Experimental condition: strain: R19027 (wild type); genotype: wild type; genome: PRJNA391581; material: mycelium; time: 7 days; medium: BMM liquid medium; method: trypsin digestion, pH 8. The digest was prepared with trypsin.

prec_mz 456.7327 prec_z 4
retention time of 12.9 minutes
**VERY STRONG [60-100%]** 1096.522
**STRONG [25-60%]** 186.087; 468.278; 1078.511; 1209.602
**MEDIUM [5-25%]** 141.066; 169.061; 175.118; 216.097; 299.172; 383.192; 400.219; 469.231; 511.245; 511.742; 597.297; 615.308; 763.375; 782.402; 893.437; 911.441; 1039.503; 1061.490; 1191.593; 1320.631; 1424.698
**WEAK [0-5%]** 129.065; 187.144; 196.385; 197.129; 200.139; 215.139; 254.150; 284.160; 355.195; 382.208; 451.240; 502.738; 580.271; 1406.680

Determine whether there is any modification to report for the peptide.
No reportable modification.

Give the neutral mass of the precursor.
1822.902 Da, where the mass equals 4 times (m/z − 1.00728).

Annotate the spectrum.
y1+ 175.118; y3+ 468.278; y6+ 782.402; y7+ 911.441; y8+ 1039.503; y9+ 1096.522; y10+ 1209.602; y12+ 1424.698; y13++ 763.375; b2+ 186.087; b3+ 299.172; b4+ 400.219; b6+ 615.308; y7-H2O+ 893.437; y8-H2O++ 511.245; y8-NH3++ 511.742; y9-H2O+ 1078.511; y10-H2O+ 1191.593; y11-NH3+ 1320.631; y12-H2O+ 1406.680; b2-NH3+ 169.061; b4-H2O+ 382.208; b4-NH3+ 383.192; b6-H2O+ 597.297; internal LT-CO 187.144; internal LT-H2O 197.129; internal LT 215.139; internal SQ 216.097

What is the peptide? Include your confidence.
ANLTSQLGQEQADHRR
ID confidence: 99%

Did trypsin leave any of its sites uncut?
1 missed, following R15.

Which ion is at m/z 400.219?
What appears at m/z 400.219 is b4+, namely the first 4 residues (ANLT), charge 1+.